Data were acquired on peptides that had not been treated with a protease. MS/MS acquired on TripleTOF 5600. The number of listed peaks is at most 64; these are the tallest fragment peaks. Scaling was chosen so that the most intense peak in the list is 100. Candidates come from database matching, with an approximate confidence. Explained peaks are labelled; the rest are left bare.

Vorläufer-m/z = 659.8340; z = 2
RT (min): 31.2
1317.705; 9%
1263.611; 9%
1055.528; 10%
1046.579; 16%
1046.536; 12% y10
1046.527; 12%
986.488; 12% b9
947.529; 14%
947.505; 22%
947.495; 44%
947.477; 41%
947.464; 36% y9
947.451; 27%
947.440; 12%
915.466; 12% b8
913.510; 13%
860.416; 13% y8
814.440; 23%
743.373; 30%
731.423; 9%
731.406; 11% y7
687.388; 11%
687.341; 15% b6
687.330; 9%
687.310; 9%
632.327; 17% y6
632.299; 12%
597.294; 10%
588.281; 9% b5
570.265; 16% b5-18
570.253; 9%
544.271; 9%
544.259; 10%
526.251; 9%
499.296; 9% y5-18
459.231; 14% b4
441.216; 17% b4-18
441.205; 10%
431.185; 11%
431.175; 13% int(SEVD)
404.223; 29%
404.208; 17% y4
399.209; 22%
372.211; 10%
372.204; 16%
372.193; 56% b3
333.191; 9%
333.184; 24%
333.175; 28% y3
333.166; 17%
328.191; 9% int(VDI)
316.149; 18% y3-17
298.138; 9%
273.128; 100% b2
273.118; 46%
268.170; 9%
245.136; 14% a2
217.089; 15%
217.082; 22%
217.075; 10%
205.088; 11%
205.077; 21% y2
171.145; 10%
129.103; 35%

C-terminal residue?
Aspartate [D].

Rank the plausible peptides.
(ac)-MVVSEVDIAKAD
How sure: almost certain
Competing matches: none

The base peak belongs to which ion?
The ion b2 gives the peak at m/z 273.128; it corresponds to the first 2 residues (MV), charge 1+.